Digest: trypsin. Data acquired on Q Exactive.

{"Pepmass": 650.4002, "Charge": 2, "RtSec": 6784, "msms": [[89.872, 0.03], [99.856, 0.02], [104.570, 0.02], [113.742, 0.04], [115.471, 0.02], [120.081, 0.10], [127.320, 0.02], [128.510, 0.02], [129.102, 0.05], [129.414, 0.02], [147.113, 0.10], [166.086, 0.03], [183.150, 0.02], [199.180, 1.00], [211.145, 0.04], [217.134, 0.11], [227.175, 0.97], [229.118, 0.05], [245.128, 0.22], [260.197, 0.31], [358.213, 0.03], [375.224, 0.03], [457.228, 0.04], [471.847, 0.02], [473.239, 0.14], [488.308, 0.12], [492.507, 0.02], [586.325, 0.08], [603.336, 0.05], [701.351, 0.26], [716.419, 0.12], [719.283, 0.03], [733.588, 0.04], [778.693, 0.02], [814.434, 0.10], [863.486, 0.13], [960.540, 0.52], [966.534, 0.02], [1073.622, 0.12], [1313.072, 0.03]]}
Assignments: 199.180 (a2); 227.175 (b2); 960.540 (y8); 260.197 (y2); 701.351 (int PFLDLD); 245.128 (int PF); 473.239 (int PFLD); 863.486 (y7); 716.419 (y6); 488.308 (y4); 1073.622 (y9); 217.134 (int PF-28); 120.081 (immonium F); 147.113 (y1); 586.325 (int PFLDL); 229.118 (int LD); 603.336 (y5); 129.102 (y1-18); 457.228 (int LDLD); 211.145 (int LP); 375.224 (y3); 358.213 (int LPF); 183.150 (int LP-28)
Peptide candidates:
1) LILPFLDLDIK - 0.99
PTMs: none; Calculated mass: 1298.7850 Da; Bonds covered: 9 of 10; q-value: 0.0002; Order not shown by the fragments: none